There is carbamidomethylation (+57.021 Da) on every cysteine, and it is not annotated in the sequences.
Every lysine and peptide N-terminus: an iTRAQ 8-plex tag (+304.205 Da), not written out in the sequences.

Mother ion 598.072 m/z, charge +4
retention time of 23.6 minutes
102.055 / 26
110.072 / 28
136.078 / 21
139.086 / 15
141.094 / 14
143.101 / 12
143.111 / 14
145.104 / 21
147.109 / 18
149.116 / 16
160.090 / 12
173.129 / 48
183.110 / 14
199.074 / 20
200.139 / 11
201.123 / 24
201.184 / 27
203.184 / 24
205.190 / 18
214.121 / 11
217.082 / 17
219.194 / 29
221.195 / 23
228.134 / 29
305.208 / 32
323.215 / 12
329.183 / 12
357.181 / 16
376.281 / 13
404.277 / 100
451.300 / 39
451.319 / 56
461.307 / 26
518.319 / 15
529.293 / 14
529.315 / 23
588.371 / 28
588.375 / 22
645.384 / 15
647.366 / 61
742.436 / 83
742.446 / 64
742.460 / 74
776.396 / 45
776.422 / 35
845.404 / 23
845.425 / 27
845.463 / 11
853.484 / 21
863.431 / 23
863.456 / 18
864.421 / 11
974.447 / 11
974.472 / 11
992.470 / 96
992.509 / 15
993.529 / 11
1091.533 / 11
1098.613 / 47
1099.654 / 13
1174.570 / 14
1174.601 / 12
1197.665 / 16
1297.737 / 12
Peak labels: {"404.277": "b1", "992.470": "b7", "742.446": "y4", "647.366": "b4", "451.319": "y1", "173.129": "int. VT-CO", "1098.613": "y8", "776.396": "b5", "305.208": "cleaved tag", "228.134": "int. GGL", "110.072": "imm. H", "845.425": "b6-H2O", "102.055": "imm. E", "461.307": "b2", "201.123": "int. VT", "863.431": "b6", "588.375": "y2", "853.484": "y5-H2O", "863.456": "y14-NH3(2+)", "217.082": "int. ES", "1197.665": "y9", "518.319": "b3", "645.384": "y3", "183.110": "int. VT-H2O", "376.281": "a1", "1174.601": "b9-H2O", "974.472": "b7-H2O", "1091.533": "b8"}
Leading candidate: VGGEESEVTVGGLEPGHK [almost certain]
Mods: only the fixed ones | Formula: C89[13C]14H169N27[15N]2O35 | Matched intensity: 55% | Bonds covered: 14 of 17 | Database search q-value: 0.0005 | From protein: Tenascin XB (TNXB, A0ABI7YZP1) | Species: Felis catus | Order not shown by the fragments: G11-E14

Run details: Species: Felis catus. Cats were orally infected with Toxoplasma gondii PRU cysts or given PBS, and six organs were harvested on day 7 post-infection. iTRAQ 8-plex proteomics compared infected and control cats in each organ. Conditions of this sample: time: 7 days post-infection. Proteolysis: trypsin. The experiment used TripleTOF 5600 as its mass spectrometer.